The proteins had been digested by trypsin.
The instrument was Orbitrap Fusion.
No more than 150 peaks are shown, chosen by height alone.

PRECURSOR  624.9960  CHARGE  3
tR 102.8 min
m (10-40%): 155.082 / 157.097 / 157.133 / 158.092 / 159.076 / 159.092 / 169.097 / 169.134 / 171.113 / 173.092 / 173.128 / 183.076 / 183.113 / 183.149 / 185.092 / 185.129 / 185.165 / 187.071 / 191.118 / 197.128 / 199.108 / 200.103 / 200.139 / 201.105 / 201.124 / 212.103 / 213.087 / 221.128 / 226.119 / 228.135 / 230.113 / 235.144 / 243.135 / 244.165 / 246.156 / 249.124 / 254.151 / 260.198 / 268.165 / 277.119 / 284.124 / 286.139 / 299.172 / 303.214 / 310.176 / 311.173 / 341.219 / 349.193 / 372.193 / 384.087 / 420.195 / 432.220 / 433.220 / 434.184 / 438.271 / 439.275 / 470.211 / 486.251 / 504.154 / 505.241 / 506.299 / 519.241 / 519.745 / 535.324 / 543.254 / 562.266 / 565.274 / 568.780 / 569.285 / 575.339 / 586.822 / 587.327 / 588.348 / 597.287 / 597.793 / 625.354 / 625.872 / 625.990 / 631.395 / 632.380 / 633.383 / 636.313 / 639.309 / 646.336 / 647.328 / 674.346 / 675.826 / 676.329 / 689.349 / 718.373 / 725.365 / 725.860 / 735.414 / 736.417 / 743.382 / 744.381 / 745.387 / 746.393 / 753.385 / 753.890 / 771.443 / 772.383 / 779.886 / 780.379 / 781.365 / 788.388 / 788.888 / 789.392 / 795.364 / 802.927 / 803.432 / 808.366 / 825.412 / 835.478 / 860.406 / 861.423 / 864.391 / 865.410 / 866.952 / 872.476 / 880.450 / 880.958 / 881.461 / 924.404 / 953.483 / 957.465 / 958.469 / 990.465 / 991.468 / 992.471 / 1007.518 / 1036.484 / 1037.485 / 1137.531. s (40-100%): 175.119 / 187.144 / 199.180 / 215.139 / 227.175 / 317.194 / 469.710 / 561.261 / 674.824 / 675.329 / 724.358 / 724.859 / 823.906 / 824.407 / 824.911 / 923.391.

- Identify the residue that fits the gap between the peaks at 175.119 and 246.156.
  The gap is 71.037, which matches alanine (A), residue mass 71.037.

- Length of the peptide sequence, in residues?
  17 residues long.

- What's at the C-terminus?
  The residue is arginine (R).

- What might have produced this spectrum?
  LLAQVAMRPAWAMGMAR (prob. 0.99)

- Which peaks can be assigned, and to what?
  175.119 y1 | 823.906 y15++ | 824.407 y15++ M+1 | 199.180 a2 | 824.911 y15++ M+2 | 724.358 y13++ | 724.859 y13++ M+1 | 674.824 y12++ | 227.175 b2 | 675.329 y12++ M+1 | 990.465 y9 | 788.388 y14++ | 825.412 y15++ M+3 | 159.092 imm W | 725.365 y13++ M+2 | 991.468 y9 M+1 | 788.888 y14++ M+1 | 880.958 y16++ M+1 | 789.392 y14++ M+2 | 881.461 y16++ M+2 | 158.092 y1-NH3 | 880.450 y16++ | 675.826 y12++ M+2 | 565.274 y10-NH3++ | 299.172 AQV internal | 725.860 y13++ M+3 | 246.156 y2 | 676.329 y12++ M+3 | 639.309 y11++ | 992.471 y9 M+2

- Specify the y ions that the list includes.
  y1, y2, y9, y11, y12, y13, y14, y15 and y16.

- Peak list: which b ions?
  b2.

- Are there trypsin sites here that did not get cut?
  No, none.